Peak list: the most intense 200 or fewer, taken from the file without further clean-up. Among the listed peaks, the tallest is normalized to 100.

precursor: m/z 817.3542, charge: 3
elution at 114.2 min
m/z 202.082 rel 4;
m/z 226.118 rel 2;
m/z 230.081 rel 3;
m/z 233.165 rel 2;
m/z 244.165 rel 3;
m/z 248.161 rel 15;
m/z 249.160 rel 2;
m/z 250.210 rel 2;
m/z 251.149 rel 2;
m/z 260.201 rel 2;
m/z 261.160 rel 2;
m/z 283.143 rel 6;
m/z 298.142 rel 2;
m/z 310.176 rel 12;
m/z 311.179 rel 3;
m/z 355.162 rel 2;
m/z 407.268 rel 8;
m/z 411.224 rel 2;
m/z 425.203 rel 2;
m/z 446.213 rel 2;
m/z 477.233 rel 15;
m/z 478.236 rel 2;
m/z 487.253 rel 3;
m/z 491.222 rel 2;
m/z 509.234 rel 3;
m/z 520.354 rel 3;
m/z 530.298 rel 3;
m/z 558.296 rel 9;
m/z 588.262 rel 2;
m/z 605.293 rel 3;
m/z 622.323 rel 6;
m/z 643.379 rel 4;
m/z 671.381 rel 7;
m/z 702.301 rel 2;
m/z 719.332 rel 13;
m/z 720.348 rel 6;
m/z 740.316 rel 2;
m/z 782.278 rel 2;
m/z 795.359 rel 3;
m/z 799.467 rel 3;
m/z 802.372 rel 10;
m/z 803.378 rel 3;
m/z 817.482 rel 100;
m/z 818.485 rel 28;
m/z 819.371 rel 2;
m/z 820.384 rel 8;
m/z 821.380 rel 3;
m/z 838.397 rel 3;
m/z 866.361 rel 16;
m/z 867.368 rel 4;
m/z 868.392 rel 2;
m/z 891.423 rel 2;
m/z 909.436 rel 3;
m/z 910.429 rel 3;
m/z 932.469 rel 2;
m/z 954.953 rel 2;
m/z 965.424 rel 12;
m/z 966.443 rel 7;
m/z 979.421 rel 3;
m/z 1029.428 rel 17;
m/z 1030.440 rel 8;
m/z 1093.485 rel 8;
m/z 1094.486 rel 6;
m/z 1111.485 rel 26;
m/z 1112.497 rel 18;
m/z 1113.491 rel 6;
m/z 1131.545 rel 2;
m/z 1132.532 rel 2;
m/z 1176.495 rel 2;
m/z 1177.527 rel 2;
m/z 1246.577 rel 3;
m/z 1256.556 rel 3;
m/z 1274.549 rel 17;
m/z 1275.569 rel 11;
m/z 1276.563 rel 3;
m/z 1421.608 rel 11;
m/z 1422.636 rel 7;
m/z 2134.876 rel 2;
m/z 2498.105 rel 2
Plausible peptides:
- EELHLTDASDYFYM(ox)NQGGDTK, 0.99
Molecular formula: C105H152N26O40S | Bonds covered: 12 of 20 | Species: Saccharomyces cerevisiae | Precursor neutral mass: 2449.041 Da | Residues the ladder does not order: E1-H4, T6-D7, S9-D10, G17-D19, T20-K21
Fragment assignments:
m/z 248.161: y2
m/z 477.233: y5
m/z 605.293: y6
m/z 719.332: y7
m/z 866.361: y8
m/z 1029.428: y9
m/z 1176.495: y10
m/z 509.234: b4
m/z 622.323: b5
m/z 838.397: b7
m/z 909.436: b8
m/z 1111.485: b10
m/z 1274.549: b11
m/z 1421.608: b12
m/z 588.262: y6-NH3
m/z 702.301: y7-NH3
m/z 802.372: y8-CH4SO
m/z 1112.497: y10-CH4SO
m/z 1275.569: y11-CH4SO
m/z 491.222: b4-H2O
m/z 820.384: b7-H2O
m/z 891.423: b8-H2O
m/z 446.213: b8-H2O^2+
m/z 1093.485: b10-H2O
m/z 1256.556: b11-H2O
m/z 251.149: internal-LH
m/z 478.236: y5 isotope
m/z 803.378: y8-CH4SO isotope
m/z 821.380: b7-H2O isotope
m/z 867.368: y8 isotope
m/z 1094.486: b10-H2O isotope
m/z 1113.491: y10-CH4SO isotope
m/z 1276.563: y11-CH4SO isotope

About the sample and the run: In terms of species, the sample is from Saccharomyces cerevisiae. Recorded for this sample: material: whole cell lysate, affinity pulldown eluate; medium: YPD; time: mid-exponential phase. For digestion, trypsin was used. The mass spectrometer was Q Exactive.